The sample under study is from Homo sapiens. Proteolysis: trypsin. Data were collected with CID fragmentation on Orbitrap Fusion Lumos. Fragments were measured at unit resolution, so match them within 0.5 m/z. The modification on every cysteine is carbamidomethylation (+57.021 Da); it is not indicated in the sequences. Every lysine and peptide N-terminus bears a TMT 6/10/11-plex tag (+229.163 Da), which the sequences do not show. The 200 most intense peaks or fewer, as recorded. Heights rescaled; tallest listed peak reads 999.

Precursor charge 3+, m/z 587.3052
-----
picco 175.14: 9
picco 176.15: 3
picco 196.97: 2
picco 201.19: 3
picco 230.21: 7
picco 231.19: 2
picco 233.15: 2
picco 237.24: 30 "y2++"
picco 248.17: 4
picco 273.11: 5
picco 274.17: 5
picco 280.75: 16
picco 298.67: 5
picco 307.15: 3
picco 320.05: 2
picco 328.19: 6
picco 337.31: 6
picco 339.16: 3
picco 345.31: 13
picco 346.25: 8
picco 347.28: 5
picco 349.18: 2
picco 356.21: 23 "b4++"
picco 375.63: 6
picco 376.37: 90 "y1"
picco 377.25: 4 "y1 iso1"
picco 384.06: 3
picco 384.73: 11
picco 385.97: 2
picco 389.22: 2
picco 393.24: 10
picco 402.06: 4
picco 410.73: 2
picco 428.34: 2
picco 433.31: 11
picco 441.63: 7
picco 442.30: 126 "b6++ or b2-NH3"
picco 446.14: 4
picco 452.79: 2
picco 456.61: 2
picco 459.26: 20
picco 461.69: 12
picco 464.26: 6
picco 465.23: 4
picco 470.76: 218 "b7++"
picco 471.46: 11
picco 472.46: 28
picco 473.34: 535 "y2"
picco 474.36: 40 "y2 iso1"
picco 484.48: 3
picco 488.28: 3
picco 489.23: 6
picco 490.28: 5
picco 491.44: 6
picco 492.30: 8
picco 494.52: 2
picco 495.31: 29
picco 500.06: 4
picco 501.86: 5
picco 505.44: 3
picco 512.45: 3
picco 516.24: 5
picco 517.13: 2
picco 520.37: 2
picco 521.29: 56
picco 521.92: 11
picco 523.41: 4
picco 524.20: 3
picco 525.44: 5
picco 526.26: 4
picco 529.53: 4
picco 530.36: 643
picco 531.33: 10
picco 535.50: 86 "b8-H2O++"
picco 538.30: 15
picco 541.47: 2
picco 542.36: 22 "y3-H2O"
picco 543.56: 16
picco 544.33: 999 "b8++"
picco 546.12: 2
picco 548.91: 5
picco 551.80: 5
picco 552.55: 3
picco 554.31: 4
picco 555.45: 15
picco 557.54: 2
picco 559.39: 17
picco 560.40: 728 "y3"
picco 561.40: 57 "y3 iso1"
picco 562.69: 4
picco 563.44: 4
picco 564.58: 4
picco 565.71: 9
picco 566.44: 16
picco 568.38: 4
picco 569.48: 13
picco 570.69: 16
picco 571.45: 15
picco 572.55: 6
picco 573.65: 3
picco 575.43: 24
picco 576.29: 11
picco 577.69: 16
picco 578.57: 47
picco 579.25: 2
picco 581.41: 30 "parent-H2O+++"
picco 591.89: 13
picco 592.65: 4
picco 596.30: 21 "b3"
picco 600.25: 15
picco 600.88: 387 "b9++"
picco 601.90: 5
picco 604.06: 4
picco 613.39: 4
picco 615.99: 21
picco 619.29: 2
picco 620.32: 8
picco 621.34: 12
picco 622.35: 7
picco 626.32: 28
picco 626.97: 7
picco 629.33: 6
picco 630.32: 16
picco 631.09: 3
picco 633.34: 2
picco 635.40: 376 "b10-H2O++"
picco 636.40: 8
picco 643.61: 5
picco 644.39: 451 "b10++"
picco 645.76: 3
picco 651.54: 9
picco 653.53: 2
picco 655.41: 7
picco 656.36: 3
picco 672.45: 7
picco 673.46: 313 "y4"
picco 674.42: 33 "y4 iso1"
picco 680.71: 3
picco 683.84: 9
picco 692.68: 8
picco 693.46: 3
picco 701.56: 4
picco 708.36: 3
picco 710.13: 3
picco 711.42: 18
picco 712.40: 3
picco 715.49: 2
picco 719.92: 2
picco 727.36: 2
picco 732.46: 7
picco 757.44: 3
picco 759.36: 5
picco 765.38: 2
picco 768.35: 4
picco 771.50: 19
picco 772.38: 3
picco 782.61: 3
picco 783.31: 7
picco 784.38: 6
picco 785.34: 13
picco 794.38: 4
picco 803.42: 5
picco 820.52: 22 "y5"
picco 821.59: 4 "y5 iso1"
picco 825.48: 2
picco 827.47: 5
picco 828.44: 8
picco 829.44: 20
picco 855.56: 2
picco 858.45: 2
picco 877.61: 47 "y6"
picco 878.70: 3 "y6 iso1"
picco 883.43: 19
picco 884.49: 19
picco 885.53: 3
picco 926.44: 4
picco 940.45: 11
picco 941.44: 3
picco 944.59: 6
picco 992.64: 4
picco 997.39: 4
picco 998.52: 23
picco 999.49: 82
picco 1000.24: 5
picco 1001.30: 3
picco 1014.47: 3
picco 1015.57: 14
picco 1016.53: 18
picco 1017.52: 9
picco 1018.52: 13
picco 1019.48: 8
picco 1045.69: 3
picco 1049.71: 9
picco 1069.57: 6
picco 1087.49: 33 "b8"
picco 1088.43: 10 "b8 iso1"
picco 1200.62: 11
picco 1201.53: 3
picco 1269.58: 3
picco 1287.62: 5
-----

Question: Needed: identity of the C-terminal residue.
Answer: It is lysine (K).

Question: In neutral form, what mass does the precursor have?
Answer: First m/z − 1.00728, then × 3: 1758.894 Da.

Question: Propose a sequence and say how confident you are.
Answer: NDHDGDGFISPK, 99%

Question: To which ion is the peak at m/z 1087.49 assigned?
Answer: The annotation at m/z 1087.49 is b8, which stands for the first 8 residues (NDHDGDGF), charge 1+.

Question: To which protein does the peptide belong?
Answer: Peptidyl-prolyl cis-trans isomerase FKBP7 (FKBP7, Q9Y680), residues 201 to 212.

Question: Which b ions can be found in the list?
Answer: b3, b4, b7, b8, b9 and b10.